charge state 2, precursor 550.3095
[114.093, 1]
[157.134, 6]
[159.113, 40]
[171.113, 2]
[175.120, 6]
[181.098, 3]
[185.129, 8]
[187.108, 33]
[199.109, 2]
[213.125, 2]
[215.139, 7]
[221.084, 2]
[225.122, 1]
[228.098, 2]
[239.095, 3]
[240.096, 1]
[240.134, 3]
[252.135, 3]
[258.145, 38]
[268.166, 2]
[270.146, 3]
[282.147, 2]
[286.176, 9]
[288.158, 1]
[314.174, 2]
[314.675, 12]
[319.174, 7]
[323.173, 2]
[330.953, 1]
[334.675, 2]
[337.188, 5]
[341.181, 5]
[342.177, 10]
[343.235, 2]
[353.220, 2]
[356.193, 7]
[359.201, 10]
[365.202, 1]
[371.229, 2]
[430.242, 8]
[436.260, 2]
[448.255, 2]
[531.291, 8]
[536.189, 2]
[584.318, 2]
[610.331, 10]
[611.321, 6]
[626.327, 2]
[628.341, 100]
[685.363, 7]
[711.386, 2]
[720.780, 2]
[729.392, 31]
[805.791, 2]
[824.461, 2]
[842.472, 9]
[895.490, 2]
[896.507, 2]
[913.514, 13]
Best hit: SVALTPTAPSR (confidence 99%)
Calculated monoisotopic mass: 1098.6033 Da
Matched intensity: 87%
Bonds covered: 8 of 10
From protein: Protein ITPRID2 (ITPRID2, P28290)
Protein positions: 1152-1162
Marked peaks:
y1 175.120
y3 359.201
y4 430.242
y5 531.291
y6 628.341
y6++ 314.675
y7 729.392
y7++ 365.202
y8 842.472
y9 913.514
b2 187.108
b3 258.145
b4 371.229
y3-NH3 342.177
y6-H2O 610.331
y6-NH3 611.321
y7-H2O 711.386
y7-H2O++ 356.193
y8-H2O 824.461
y9-H2O 895.490
y9-H2O++ 448.255
b3-H2O 240.134
b4-H2O 353.220
a2 159.113
a4 343.235
int AL-CO 157.134
int VA 171.113
int TP-H2O 181.098
int AL 185.129
int TP 199.109
int LT 215.139
int PTA-H2O 252.135
int ALT-H2O 268.166
int PTA 270.146
int ALT 286.176

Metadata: The sample under study is from Homo sapiens. Tandem mass spectra were obtained by HCD.